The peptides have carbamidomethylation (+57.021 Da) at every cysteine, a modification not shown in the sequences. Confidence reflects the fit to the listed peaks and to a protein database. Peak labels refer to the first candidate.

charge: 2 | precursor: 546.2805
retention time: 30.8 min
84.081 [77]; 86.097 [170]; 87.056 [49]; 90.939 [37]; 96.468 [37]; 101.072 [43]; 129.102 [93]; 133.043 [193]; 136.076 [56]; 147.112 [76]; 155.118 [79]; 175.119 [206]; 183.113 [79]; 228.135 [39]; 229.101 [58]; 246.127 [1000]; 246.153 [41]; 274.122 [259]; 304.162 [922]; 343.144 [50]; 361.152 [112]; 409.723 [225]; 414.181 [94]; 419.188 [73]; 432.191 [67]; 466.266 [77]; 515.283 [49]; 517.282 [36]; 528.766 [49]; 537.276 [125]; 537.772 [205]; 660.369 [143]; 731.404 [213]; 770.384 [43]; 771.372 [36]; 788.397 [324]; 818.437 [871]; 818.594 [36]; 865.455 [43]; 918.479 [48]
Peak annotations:
84.081  imm K-NH3
86.097  imm L/I
133.043  a1
175.119  y1
246.127  a2
274.122  b2
304.162  y2
343.144  b3-H2O
361.152  b3
409.723  y7(2+)
414.181  b4-H2O
419.188  y3
432.191  b4
466.266  y8(2+)
537.276  prec-H2O(2+)
660.369  y5
731.404  y6
770.384  b7-H2O
771.372  b7-NH3
788.397  b7
818.437  y7
Best candidate: CLSALKDER 99%
Elemental formula: C44H78N14O16S | Intensity explained: 82% | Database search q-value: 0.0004

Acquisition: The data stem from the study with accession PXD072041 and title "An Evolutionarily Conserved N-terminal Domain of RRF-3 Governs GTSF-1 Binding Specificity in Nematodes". The study covers Caenorhabditis briggsae and Pristionchus pacificus. Sample conditions: material: whole animals (gravid adults); genotype: wild type; treatment: IgG control (rabbit IgG); time: adult; extract: immunoprecipitation. Enzyme: trypsin. Acquisition: HCD on Q Exactive Plus.